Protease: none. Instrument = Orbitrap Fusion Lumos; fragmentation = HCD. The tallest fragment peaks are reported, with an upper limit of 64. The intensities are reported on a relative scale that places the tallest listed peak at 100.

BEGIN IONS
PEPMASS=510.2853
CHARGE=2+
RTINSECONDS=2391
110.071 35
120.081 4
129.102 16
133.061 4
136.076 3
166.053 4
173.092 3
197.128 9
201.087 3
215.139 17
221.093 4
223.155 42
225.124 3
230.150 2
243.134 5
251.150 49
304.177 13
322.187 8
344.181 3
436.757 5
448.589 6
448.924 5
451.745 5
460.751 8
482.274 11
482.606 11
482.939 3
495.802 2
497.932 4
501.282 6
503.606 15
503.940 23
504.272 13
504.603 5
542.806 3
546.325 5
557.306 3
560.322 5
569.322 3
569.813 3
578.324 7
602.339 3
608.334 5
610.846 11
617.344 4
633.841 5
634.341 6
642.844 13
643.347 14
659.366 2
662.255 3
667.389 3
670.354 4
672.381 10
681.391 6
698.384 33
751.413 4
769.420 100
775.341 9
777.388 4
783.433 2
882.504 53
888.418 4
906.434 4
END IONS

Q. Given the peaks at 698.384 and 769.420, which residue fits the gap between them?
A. It works out to 71.036, which fits alanine (A) (residue mass 71.037).

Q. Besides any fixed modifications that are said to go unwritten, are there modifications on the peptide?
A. No.

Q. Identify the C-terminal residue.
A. V = valine.

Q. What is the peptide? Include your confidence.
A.
1. HLAPRTPEV | 99%

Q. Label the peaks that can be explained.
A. 769.420 [y7], 882.504 [y8], 251.150 [b2], 223.155 [a2], 110.071 [H immonium], 698.384 [y6], 304.177 [b3-H2O], 322.187 [b3], 501.282 [p-H2O(2+)], 451.745 [b8(2+)], 751.413 [y7-H2O], 344.181 [y3], 659.366 [b6-NH3]

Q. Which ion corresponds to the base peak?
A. The annotation at m/z 769.420 is y7, which stands for the last 7 residues (APRTPEV), charge 1+.

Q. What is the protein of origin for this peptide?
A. Transcription initiation factor TFIID subunit 4 (TAF4, O00268), residues 42 to 50.

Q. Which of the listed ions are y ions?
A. y3, y6, y7 and y8.